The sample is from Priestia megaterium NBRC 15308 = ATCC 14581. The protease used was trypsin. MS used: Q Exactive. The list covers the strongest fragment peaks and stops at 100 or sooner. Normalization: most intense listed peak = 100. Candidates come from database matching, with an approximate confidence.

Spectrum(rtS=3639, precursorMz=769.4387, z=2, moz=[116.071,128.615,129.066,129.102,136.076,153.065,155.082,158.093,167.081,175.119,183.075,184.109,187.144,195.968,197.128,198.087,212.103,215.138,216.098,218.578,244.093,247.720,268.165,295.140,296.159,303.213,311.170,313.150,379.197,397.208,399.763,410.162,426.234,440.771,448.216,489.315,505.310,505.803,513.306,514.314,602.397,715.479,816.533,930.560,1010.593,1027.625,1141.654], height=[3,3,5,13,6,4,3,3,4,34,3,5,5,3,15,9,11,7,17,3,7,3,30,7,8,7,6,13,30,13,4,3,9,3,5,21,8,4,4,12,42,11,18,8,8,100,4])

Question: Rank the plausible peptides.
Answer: [-17.0265]-QAITNPNTIISVKR [0.99]

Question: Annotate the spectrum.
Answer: 1027.625 -> y9, 602.397 -> y5, 175.119 -> y1, 379.197 -> b4-18, 268.165 -> a3, 489.315 -> y4, 816.533 -> y7, 216.098 -> internal TN, 197.128 -> internal IT-18, 313.150 -> internal TNP, 397.208 -> b4, 514.314 -> y9^2, 212.103 -> internal NP, 715.479 -> y6, 426.234 -> internal ITNP, 198.087 -> internal TN-18, 296.159 -> b3, 505.310 -> y9-18^2, 1010.593 -> y9-17, 930.560 -> y8, 295.140 -> internal TNP-18, 215.138 -> internal IT, 303.213 -> y2, 187.144 -> internal IT-28, 184.109 -> internal NP-28, 505.803 -> y9-17^2, 1141.654 -> y10, 399.763 -> y7-18^2, 155.082 -> a2, 158.093 -> y1-17, 183.075 -> b2

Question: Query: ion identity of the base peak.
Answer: The peak at m/z 1027.625 belongs to y9, i.e. the last 9 residues (PNTIISVKR), charge 1+.

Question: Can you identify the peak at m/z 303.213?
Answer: The peak at m/z 303.213 is the ion y2, which here means the last 2 residues (KR), charge 1+.

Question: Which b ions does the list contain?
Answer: b2, b3 and b4.

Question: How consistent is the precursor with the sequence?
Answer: From the calculated m/z, 769.4385, an error of +0.3 ppm follows.